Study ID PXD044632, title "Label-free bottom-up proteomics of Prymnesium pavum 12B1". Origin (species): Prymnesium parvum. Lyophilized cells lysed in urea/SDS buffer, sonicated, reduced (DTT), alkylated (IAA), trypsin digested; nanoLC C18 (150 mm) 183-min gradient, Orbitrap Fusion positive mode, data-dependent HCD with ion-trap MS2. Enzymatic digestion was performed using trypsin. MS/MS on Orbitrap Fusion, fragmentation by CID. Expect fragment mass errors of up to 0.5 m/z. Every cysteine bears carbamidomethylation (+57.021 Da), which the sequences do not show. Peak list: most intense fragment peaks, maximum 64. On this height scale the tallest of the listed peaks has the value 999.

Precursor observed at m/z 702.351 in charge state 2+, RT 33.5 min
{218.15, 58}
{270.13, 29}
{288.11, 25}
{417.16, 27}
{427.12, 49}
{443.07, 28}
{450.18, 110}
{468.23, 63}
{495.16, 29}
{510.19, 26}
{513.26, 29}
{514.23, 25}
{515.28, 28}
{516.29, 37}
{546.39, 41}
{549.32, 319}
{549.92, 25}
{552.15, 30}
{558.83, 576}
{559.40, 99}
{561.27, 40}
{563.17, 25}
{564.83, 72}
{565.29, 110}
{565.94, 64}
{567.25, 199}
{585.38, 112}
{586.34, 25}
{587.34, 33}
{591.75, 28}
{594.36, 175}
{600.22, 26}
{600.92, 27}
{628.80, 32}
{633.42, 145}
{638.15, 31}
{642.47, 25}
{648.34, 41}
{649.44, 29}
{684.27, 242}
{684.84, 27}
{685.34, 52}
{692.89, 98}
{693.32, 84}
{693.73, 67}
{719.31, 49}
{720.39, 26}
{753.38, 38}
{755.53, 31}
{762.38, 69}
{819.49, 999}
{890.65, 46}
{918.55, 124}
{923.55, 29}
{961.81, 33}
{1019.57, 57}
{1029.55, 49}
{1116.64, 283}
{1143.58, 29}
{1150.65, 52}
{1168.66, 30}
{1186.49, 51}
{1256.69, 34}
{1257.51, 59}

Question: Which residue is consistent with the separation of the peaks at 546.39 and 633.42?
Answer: Peak-to-peak difference 87.03; matches serine (S), residue mass 87.03.

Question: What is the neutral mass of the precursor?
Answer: The expression (m/z − 1.00728) × 2 evaluates to 1402.687 Da.

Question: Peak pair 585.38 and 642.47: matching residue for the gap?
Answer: The spacing comes out at 57.09. That corresponds to glycine (G), residue mass 57.02.

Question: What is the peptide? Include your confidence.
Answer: ESAPTVGESQTVAK [99%]

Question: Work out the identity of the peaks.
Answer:
218.15	y2
546.39	y5
633.42	y6
762.38	y7
819.49	y8
918.55	y9
1019.57	y10
1116.64	y11
558.83	y11^2+
594.36	y12^2+
288.11	b3
585.38	b6
642.47	b7
1186.49	b12
1256.69	y13-18
270.13	b3-18
468.23	b5-18
567.25	b6-18
753.38	b8-18
1168.66	b12-18
692.89	prec-18^2+
586.34	b6 isotope

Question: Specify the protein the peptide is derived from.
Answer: ABM domain-containing protein (AB1Y20_016256, A0AB34IFF6), residues 82 to 95.

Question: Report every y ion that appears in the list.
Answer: y2, y5, y6, y7, y8, y9, y10, y11 and y12.

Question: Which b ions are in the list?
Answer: b3, b6, b7 and b12.